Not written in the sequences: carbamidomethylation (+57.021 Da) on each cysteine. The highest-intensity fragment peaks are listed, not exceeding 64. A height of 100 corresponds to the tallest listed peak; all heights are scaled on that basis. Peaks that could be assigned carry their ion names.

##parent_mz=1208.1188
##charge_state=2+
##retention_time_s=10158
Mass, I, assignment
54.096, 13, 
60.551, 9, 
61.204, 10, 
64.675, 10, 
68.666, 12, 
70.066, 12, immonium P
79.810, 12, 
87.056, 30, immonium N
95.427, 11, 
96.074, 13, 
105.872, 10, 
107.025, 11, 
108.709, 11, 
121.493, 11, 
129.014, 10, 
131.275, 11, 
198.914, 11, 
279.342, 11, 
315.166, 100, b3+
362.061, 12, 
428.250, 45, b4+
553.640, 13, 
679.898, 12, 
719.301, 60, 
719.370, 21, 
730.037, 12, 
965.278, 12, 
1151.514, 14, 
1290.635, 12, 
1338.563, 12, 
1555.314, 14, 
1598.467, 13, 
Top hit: SLNLPGDSWPAFVIQDLADQTK (prob. 60%)

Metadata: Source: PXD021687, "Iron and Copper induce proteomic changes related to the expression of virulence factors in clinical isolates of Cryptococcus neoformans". Species of origin: Cryptococcus neoformans VNI. Recorded for this sample: strain: clinical isolate 2807 (VNI); material: cytoplasmic protein extract of yeast cells; medium: minimal medium. The sample was digested using trypsin. Source instrument: Q Exactive HF.